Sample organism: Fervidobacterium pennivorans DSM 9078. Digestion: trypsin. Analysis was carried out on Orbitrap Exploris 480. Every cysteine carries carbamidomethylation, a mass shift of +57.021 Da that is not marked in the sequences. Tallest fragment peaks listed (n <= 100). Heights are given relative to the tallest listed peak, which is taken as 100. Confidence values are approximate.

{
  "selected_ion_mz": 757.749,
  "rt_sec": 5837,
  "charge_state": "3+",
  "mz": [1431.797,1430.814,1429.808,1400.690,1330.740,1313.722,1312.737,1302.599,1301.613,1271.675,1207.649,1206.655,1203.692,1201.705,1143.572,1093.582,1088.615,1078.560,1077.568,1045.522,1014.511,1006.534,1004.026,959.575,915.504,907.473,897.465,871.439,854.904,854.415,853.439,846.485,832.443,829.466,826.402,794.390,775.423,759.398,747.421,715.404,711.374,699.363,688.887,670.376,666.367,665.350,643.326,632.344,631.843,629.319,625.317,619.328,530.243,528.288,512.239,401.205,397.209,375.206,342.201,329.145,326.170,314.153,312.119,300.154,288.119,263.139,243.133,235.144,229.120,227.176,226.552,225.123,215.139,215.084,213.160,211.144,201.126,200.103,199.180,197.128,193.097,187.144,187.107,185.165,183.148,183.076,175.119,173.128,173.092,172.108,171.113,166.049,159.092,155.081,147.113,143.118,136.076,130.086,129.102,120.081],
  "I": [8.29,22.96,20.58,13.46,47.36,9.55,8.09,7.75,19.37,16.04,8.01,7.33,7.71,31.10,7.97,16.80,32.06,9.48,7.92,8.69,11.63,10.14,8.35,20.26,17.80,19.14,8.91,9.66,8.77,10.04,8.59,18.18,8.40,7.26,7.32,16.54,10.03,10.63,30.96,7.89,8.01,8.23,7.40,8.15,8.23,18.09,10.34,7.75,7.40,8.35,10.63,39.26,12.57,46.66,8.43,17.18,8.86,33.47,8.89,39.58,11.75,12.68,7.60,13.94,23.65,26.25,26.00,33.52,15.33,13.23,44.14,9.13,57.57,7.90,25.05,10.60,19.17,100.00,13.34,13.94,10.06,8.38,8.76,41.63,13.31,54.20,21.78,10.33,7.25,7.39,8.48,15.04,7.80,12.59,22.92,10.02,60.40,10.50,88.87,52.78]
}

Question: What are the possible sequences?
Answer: AQELTADLVELELVKPFPMK, secure

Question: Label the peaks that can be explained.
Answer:
mz,ion
200.103,b(2)
129.102,y(1)-H2O
183.076,b(2)-NH3
120.081,imm. F
1330.740,y(11)
329.145,b(3)
619.328,y(5)
375.206,y(3)
1088.615,y(9)
1201.705,y(10)
747.421,y(6)
288.119,int(TAD)
1430.814,y(12) M+1
147.113,y(1)
1429.808,y(12)
959.575,y(8)
846.485,y(7)
915.504,y(16)++
401.205,int(LTAD)
300.154,int(ADL)
130.086,y(1)-NH3
1313.722,y(11)-NH3
342.201,int(LVE)
1312.737,y(11)-H2O
715.404,y(12)++
312.119,b(3)-NH3
172.108,a(2)
829.466,y(14)++

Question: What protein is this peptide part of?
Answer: NADPH-dependent FMN reductase (Ferpe_0622, H9UB58), residues 22 to 41.